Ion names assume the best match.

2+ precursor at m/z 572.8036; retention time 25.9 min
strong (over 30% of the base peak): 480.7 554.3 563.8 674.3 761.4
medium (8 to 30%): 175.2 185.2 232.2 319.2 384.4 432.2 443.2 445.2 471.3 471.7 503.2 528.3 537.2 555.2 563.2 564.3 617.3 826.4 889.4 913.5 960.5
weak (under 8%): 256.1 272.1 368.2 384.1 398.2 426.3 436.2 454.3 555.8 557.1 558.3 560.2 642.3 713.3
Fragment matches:
175.2  y1
185.2  b2
232.2  y2
256.1  b3
319.2  y3
384.4  b4
432.2  y4
443.2  a5
445.2  y9++
454.3  b5-NH3
471.3  b5
471.7  y10-H2O++
480.7  y10++
528.3  b6
560.2  y5
563.8  precursor-H2O++
617.3  y6
674.3  y7
713.3  b8
761.4  y8
826.4  b9
889.4  y9
913.5  b10
960.5  y10
Best candidate: AIAQSGGQLSGR (confidence 99%)
Mods: none | Calculated mass: 1143.5996 Da | Precursor error: -6.1 ppm | Bonds covered: 10 of 11 | Organism: Prymnesium parvum | Neutral mass: 1143.593 Da

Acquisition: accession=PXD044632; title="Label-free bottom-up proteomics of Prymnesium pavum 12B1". This one is from Prymnesium parvum. The sample: strain: 12B1; material: lyophilized cell pellet; extract: tryptic peptides (urea/SDS lysate). Protein digestion was performed with trypsin. Acquisition: CID on Orbitrap Fusion. Low-resolution MS/MS; allow 0.5 m/z on fragment masses.